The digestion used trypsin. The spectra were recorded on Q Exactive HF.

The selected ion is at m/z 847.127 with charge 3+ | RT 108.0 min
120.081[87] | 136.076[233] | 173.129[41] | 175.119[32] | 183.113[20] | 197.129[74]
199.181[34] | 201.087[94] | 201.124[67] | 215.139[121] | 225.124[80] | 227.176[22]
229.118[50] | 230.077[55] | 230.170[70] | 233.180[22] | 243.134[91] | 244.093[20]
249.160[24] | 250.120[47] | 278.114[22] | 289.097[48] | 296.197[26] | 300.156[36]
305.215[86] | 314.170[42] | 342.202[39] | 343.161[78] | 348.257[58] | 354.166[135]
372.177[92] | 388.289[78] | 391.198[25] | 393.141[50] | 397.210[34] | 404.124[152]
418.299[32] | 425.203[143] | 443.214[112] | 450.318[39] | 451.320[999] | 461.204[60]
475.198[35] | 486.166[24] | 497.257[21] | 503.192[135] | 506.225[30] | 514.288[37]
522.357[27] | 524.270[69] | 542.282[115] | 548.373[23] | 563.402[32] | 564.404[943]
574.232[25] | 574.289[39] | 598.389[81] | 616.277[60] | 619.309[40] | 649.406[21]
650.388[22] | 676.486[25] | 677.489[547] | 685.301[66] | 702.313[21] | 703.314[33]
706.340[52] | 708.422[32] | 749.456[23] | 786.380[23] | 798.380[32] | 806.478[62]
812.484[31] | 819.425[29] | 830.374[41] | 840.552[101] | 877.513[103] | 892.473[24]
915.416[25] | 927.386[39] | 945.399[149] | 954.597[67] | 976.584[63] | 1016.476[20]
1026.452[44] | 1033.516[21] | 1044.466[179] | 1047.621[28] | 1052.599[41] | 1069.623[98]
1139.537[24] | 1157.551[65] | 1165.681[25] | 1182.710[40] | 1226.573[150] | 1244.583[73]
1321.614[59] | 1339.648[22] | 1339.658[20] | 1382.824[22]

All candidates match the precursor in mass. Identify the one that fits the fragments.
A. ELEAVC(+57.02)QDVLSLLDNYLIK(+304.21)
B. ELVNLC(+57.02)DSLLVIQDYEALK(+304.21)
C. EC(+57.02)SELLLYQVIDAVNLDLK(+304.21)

The answer is ELEAVC(+57.02)QDVLSLLDNYLIK(+304.21), option A. b and y ions matched to peaks: 18 for A, 4 for B and 2 for C.

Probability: 99%
Assigned peaks: y1 = 451.32, y2 = 564.40, y3 = 677.49, imm(Y) = 136.08, b9 = 1044.47, internal-C(+57.02)QD = 404.12, b11-H2O = 1226.57, b8 = 945.40, b4-H2O = 425.20, internal-VC(+57.02)QD = 503.19, b3-H2O = 354.17, a2 = 215.14, b5 = 542.28, b4 = 443.21, y4 = 840.55, y6 = 1069.62, internal-EA = 201.09, b3 = 372.18, b2 = 243.13, tag ion = 305.22, b2-H2O = 225.12, internal-QDV = 343.16, b11 = 1244.58, b5-H2O = 524.27, internal-LS = 201.12, y5 = 954.60, b10 = 1157.55, internal-DN = 230.08, internal-LD = 229.12, internal-DNY = 393.14, internal-C(+57.02)Q = 289.10, internal-NY-CO = 250.12, b9-H2O = 1026.45, internal-LEA = 314.17, internal-LS-CO = 173.13, b7 = 830.37, y6-NH3 = 1052.60, y7 = 1182.71, internal-LLD = 342.20, b8-H2O = 927.39, a5 = 514.29, internal-EAV = 300.16, internal-LL-CO = 199.18, internal-LDNY = 506.23, internal-NYL = 391.20, y7-NH3 = 1165.68, b10-H2O = 1139.54, internal-NY = 278.11, internal-LL = 227.18, y9 = 1382.82, b6 = 702.31, internal-LS-H2O = 183.11, internal-QD = 244.09, a9 = 1016.48, b12-H2O = 1339.66